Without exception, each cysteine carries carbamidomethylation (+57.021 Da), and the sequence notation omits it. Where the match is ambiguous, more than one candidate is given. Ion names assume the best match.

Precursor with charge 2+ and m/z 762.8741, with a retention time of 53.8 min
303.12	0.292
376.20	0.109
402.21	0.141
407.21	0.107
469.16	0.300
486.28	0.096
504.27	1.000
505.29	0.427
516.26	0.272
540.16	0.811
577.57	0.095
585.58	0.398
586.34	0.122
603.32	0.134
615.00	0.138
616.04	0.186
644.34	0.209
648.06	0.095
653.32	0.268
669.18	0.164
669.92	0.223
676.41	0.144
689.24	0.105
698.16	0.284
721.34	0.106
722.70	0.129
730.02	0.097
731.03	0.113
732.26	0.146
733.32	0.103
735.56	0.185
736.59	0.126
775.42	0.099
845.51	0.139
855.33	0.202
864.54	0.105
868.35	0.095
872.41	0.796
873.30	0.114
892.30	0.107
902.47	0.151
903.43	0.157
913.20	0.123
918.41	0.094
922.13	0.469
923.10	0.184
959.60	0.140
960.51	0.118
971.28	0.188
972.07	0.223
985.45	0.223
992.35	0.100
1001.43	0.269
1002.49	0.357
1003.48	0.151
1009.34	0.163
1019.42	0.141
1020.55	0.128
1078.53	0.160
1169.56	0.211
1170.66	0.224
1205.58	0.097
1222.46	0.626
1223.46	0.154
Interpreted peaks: {"303.12": "y3", "402.21": "y4", "469.16": "b4", "516.26": "y5", "540.16": "b5", "644.34": "y6", "653.32": "b6", "855.33": "y8-NH3", "872.41": "y8", "873.30": "y8 13C", "985.45": "y9", "992.35": "b9-NH3", "1009.34": "b9", "1205.58": "b11-NH3", "1222.46": "b11", "1223.46": "b11 13C"}
First choice: [Gln->pyro-Glu]-QLEDALNNQNVGAR
Confidence: 99%
Elemental formula: C62H101N21O24 | Monoisotopic mass: 1523.7328 Da

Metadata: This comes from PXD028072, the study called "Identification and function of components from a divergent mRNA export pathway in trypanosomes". The sample was taken from Trypanosoma cruzi Dm28c. Experimental condition: strain: Dm28c; genotype: wild type. Digestion enzyme: trypsin. Analysis was carried out on LTQ Orbitrap XL ETD. Fragment tolerance: 0.5 m/z.